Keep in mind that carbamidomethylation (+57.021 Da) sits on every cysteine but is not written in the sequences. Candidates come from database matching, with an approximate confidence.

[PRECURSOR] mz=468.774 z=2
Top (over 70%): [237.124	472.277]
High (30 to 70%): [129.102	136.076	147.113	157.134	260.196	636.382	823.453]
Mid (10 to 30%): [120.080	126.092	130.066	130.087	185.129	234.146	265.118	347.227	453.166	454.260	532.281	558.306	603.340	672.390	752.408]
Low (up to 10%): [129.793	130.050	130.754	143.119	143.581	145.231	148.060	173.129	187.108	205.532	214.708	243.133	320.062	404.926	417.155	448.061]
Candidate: IAEYLLSK
Certainty: 98%
Next best: nothing close
Elemental formula: C44H73N9O13; Calculated mass: 935.5328 Da; Matched intensity: 38%; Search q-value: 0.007; Protein match: Uncharacterized protein (PF3D7_1458300, Q8IKP8); Measured neutral mass: 935.533 Da; Residues whose order the peaks leave open: E3-L5
Fragment ions: 823.45 is y7 | 129.10 is y1-H2O | 136.08 is Imm-Y | 157.13 is a2 | 147.11 is y1 | 234.15 is y2 | 185.13 is b2 | 752.41 is y6 | 130.09 is y1-NH3 | 347.23 is y3

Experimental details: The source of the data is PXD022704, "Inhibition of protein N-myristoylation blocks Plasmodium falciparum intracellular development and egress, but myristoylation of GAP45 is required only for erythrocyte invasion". The biological source of the sample is Plasmodium falciparum 3D7. Digestion protease: trypsin. Mass spectrometer used: Q Exactive.